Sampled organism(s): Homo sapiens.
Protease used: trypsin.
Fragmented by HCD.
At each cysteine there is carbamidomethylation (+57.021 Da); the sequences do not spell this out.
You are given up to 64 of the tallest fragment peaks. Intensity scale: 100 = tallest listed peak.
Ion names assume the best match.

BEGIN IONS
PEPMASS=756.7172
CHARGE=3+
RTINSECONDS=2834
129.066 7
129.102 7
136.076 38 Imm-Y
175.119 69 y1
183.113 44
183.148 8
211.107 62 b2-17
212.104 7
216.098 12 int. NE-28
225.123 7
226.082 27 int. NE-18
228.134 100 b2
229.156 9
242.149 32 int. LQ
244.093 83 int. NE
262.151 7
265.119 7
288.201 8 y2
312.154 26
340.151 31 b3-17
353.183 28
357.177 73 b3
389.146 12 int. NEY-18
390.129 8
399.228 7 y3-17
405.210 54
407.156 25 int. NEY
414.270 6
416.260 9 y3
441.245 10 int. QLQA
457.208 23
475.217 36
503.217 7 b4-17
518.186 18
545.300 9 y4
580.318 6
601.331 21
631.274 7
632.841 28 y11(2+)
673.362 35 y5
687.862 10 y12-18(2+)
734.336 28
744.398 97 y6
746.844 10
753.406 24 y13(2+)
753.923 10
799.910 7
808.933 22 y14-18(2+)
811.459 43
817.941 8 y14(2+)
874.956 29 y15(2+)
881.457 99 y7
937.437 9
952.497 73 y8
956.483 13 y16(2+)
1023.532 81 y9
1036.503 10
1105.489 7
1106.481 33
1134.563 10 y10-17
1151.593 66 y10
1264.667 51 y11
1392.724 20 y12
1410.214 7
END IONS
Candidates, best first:
1) LNEYNQ[Deamidated]LQLQAAHAQEQIR, weak
2) LNEYN[Deamidated]QLQLQAAHAQEQIR, weak
From protein: Alpha-S1-casein (CSN1S1, P47710) | Location: 106-124 | Protein's organism: Homo sapiens